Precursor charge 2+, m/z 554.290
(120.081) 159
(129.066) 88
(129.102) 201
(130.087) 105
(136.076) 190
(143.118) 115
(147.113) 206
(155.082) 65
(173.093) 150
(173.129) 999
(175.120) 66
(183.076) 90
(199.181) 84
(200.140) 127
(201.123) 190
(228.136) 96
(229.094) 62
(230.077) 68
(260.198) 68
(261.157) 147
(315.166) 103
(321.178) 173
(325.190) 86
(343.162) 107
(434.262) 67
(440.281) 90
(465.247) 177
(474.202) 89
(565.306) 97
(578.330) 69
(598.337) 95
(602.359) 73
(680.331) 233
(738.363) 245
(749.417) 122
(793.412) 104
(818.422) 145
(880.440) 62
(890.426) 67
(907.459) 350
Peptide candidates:
1) SINIDMISSK	near certain, 99%
Mods: none
Chemical formula: C46H82N12O17S
Theoretical neutral mass: 1106.5642 Da
Share of listed intensity explained: 57%
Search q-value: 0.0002
Order not shown by the fragments: S1-I2
Peak identities:
129.10,y1-H2O
130.09,y1-NH3
147.11,y1
173.13,a2
200.14,internal IN-CO
201.12,b2
228.14,internal IN
315.17,b3
321.18,y3
343.16,internal NID
434.26,y4
474.20,internal NIDM
565.31,y5
680.33,y6
793.41,y7
890.43,y8-NH3
907.46,y8
Likely co-fragmented peptide: EAGIC(cam)IGFGGK (2+), giving y3 261.16, y5 465.25, y6 578.33, y7 738.36

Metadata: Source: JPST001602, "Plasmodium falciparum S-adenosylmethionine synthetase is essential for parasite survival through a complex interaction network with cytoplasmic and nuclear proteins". Proteins were digested with trypsin. Fragmentation technique: HCD.